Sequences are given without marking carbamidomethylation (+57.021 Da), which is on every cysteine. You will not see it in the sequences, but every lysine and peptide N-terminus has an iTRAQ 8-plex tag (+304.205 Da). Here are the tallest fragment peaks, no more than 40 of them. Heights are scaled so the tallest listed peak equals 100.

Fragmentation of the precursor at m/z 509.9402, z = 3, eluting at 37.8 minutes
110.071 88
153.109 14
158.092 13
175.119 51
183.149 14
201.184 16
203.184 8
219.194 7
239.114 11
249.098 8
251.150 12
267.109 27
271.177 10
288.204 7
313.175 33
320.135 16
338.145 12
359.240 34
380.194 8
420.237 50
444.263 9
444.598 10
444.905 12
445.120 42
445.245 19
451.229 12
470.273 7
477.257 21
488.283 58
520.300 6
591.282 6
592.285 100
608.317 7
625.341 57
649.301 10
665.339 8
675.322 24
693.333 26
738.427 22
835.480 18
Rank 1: DGDTPLHEALR, confident
Modifications: only the fixed ones; Theoretical neutral mass: 1526.7996 Da; Matched intensity: 81%; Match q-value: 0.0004; Protein match: E3 ubiquitin-protein ligase MIB1 (Mib1, D3ZUV2); Measured neutral mass: 1526.799 Da; Order taken from the database: none
Fragment ions: immonium H at 110.07, y1-NH3 at 158.09, y1 at 175.12, internal HE-CO at 239.11, internal HE-H2O at 249.10, internal LH at 251.15, internal HE at 267.11, y2-NH3 at 271.18, y2 at 288.20, y5++ at 313.18, internal HEA-H2O at 320.14, internal HEA at 338.15, y3 at 359.24, internal LHE at 380.19, b1 at 420.24, internal LHEA at 451.23, y4-H2O at 470.27, b2 at 477.26, y4 at 488.28, b3 at 592.29, y5-NH3 at 608.32, y5 at 625.34, a4 at 665.34, b4-H2O at 675.32, b4 at 693.33, y6 at 738.43, y7 at 835.48

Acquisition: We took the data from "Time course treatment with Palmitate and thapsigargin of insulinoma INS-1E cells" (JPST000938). In terms of species, the sample is from Rattus rattus. Recorded for this sample: material: INS-1E insulinoma cells; strain: INS-1E. Digest: trypsin. MS/MS on LTQ Orbitrap Velos, fragmentation by HCD.